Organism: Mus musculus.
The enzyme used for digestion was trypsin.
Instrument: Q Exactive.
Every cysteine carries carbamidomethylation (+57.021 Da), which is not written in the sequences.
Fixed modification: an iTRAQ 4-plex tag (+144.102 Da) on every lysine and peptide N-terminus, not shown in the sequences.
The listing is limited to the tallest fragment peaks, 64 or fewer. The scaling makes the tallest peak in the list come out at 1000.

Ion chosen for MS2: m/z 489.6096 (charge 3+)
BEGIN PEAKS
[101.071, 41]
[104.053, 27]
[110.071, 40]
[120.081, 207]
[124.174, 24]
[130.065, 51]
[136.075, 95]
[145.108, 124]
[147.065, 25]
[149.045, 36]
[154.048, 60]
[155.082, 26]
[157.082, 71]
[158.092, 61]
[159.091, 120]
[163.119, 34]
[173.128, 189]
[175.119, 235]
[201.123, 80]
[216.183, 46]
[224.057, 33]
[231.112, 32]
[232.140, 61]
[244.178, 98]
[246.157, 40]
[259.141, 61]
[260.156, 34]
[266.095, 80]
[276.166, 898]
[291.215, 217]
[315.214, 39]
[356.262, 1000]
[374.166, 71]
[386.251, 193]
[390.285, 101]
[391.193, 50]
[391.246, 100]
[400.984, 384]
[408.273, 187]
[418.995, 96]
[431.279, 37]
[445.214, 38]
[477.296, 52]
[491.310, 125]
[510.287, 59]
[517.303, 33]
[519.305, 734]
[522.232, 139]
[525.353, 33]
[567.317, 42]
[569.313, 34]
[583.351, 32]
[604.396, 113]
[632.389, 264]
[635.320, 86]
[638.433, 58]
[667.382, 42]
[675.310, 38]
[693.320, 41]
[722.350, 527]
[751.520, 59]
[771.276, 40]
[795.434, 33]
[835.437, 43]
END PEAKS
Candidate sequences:
* VFQLISLMDTR (prob. 99%)
Elemental formula: C63[13C]3H111N16[15N]O18S; Calculated monoisotopic mass: 1465.8085 Da; Precursor mass error: -1.0 ppm; Explained intensity: 54%; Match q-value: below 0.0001; Neutral mass: 1465.807 Da
Assigned peaks: 276.17 = y2; 519.31 = b3; 722.35 = y6; 632.39 = b4; 175.12 = y1; 120.08 = F immonium; 173.13 = int(IS-CO); 522.23 = y4; 491.31 = a3; 145.11 = whole tag; 604.40 = a4; 391.25 = b2; 244.18 = b1; 635.32 = y5; 201.12 = int(IS); 374.17 = y3-NH3; 259.14 = y2-NH3; 158.09 = y1-NH3; 391.19 = y3; 216.18 = a1; 835.44 = y7; 101.07 = Q immonium; 104.05 = M immonium